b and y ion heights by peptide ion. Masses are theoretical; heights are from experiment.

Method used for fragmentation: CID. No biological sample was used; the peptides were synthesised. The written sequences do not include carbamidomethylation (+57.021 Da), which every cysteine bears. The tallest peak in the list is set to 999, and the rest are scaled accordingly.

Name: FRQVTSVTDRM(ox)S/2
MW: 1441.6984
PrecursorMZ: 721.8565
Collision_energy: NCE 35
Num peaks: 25
253.085 10 y2
304.177 87 b2
360.195 3 b6++
406.184 7 y7++
409.186 306 y3
432.235 30 b3
460.253 19 b8++
506.242 13 y9++
524.213 21 y4
531.304 50 b4
570.272 11 y10++
595.817 481 b10++
625.261 68 y5
632.352 101 b5
648.322 38 y11++
669.335 151 b11++
724.329 3 y6
811.361 57 y7
818.452 106 b7
912.409 106 y8
919.500 51 b8
1011.478 46 y9
1034.526 999 b9
1139.536 129 y10
1190.628 9 b10

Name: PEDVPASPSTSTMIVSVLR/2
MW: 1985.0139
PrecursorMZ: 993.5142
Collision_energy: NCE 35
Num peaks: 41
288.203 7 y2
342.130 252 b3
387.271 13 y3
441.198 285 b4
474.303 75 y4
503.292 2 y9++
538.251 20 b5
573.372 73 y5
597.332 27 y11++
609.288 31 b6
645.858 32 y12++
686.456 45 y6
689.374 20 y13++
696.320 86 b7
724.893 4 y14++
773.419 409 y15++
793.373 9 b8
817.496 39 y7
880.405 25 b9
880.467 25 y17++
918.544 44 y8
944.988 12 y18++
981.452 7 b10
1005.576 55 y9
1068.484 8 b11
1106.624 38 y10
1169.532 6 b12
1193.656 29 y11
1290.709 719 y12
1300.573 14 b13
1377.741 167 y13
1413.657 18 b14
1448.778 58 y14
1512.725 30 b15
1545.830 999 y15
1599.757 6 b16
1644.899 15 y16
1698.825 4 b17
1759.926 10 y17
1811.910 5 b18
1888.969 1 y18

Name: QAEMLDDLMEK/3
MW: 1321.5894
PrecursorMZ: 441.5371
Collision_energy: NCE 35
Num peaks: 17
147.113 178 y1
200.103 6 b2
204.102 27 y3++
276.155 24 y2
318.157 93 y5++
329.146 106 b3
407.196 999 y3
432.213 969 y7++
460.186 432 b4
497.733 245 y8++
520.280 54 y4
597.773 906 y10++
635.307 167 y5
688.297 333 b6
803.324 5 b7
916.408 172 b8
994.458 9 y8

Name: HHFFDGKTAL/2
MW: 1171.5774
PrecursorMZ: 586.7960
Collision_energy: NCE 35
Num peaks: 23
203.139 12 y2
245.155 20 y5++
275.125 371 b2
304.187 33 y3
371.159 20 b6++
376.203 15 y7++
422.194 64 b3
432.282 13 y4
435.206 71 b7++
485.730 243 b8++
489.303 261 y5
518.267 593 y9++
521.249 472 b9++
569.262 999 b4
604.330 36 y6
684.289 182 b5
741.310 36 b6
751.398 152 y7
869.405 197 b7
898.467 471 y8
970.453 8 b8
1035.526 46 y9
1041.490 18 b9

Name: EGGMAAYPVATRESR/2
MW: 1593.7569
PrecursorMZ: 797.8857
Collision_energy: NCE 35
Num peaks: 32
244.093 30 b3
262.151 82 y2
375.133 23 b4
391.194 49 y3
409.728 51 y7++
446.170 30 b5
458.254 99 y8++
517.208 90 b6
539.786 73 y9++
547.295 58 y4
575.304 114 y10++
648.342 86 y5
667.314 54 b13++
676.343 84 y12++
680.271 91 b7
704.854 104 y13++
719.379 131 y6
733.364 999 y14++
777.324 78 b8
818.448 16 y7
876.392 41 b9
915.501 256 y8
1048.477 22 b11
1078.564 86 y9
1149.601 77 y10
1204.578 86 b12
1220.638 35 y11
1333.620 142 b13
1351.679 23 y12
1408.700 6 y13
1420.653 119 b14
1465.722 20 y14

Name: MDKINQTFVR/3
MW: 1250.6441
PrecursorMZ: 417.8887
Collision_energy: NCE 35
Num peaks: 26
175.119 49 y1
188.088 1 b3++
211.132 11 y3++
247.075 49 b2
261.655 28 y4++
274.187 45 y2
301.652 15 b5++
325.685 14 y5++
365.681 75 b6++
375.170 30 b3
382.706 50 y6++
421.256 20 y3
439.248 9 y7++
488.254 17 b4
489.739 8 b8++
503.296 156 y8++
522.303 156 y4
539.273 9 b9++
560.809 999 y9++
602.297 19 b5
650.362 13 y5
730.355 13 b6
764.405 6 y6
831.403 3 b7
877.489 3 y7
978.471 1 b8

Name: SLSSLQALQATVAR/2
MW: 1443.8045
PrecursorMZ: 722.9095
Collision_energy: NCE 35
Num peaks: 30
246.156 373 y2
288.155 39 b3
345.224 458 y3
375.187 183 b4
379.730 17 y7++
415.248 45 y8++
446.272 595 y4
479.277 48 y9++
488.271 380 b5
517.309 860 y5
535.819 27 y10++
579.336 38 y11++
616.330 547 b6
622.852 387 y12++
645.368 995 y6
679.394 106 y13++
687.367 387 b7
758.452 722 y7
800.451 332 b8
829.489 877 y8
928.510 314 b9
957.548 999 y9
999.547 312 b10
1070.632 162 y10
1100.595 315 b11
1157.664 78 y11
1199.663 197 b12
1244.696 94 y12
1270.700 102 b13
1357.780 7 y13

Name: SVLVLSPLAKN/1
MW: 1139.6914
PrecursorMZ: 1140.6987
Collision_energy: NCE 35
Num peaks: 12
512.344 57 b5
542.330 999 y5
599.376 91 b6
629.362 406 y6
696.429 35 b7
742.446 166 y7
809.513 89 b8
841.514 105 y8
880.550 255 b9
954.598 218 y9
1008.645 202 b10
1053.667 13 y10